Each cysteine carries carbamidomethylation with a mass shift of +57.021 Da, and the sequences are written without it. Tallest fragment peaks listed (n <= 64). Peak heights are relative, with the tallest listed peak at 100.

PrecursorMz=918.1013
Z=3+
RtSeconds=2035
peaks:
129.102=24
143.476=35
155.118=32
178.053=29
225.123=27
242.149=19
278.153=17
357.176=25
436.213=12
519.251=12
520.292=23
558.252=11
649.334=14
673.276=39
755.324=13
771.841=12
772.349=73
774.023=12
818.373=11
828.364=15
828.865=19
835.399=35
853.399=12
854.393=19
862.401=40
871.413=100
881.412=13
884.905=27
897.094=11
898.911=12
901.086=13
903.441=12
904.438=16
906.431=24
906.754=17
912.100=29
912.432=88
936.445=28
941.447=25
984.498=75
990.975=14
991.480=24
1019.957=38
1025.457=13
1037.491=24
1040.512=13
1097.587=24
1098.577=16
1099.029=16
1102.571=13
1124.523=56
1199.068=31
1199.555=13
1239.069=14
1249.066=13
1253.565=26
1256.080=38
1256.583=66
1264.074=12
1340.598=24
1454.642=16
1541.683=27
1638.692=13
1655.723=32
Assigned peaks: 871.41 -> b8, 912.43 -> prec-17(3+), 984.50 -> b9, 772.35 -> b7, 1256.58 -> y23(2+) 13C, 1124.52 -> y10, 673.28 -> b6, 1256.08 -> y23(2+), 835.40 -> y7, 1655.72 -> y15, 912.10 -> prec-18(3+), 936.45 -> y8, 884.91 -> y16(2+), 225.12 -> b2-17, 1541.68 -> y14, 1253.57 -> y11, 357.18 -> b3, 941.45 -> y17(2+), 129.10 -> y1-18, 991.48 -> y18(2+) 13C, 1340.60 -> y12, 1037.49 -> y9, 1097.59 -> b10, 520.29 -> y4, 242.15 -> b2, 828.87 -> y15(2+) 13C, 854.39 -> b8-17, 278.15 -> y2, 1454.64 -> y13, 828.36 -> y15(2+), 990.98 -> y18(2+), 649.33 -> y5, 755.32 -> b7-17, 1040.51 -> y19(2+), 1638.69 -> y15-17, 853.40 -> b8-18, 436.21 -> b8(2+), 519.25 -> y9(2+), 558.25 -> b5, 818.37 -> y7-17
Interpretation: [+26.0157]-SKDSNDVVILNSNSESTTGEENKMK
P(correct): 0.85
Could also be: other (prob. 0.15)
Monoisotopic mass: 2751.2869 Da; Precursor mass error: -1.7 ppm; Explained intensity: 72%; Bonds covered: 19 of 24; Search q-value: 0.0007; Protein's organism: Caenorhabditis elegans

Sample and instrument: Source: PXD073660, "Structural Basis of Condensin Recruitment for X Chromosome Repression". Organism(s): Caenorhabditis elegans. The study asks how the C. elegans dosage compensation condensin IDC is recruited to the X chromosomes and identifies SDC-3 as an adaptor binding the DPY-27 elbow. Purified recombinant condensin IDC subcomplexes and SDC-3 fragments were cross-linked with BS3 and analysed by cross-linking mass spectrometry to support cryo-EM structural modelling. Sample conditions: treatment: BS3 cross-linking; dose: 0.5 mM BS3; extract: in-gel trypsin digest of cross-linked bands. Peptides were produced with trypsin as the protease. The peptides were measured on Orbitrap Ascend.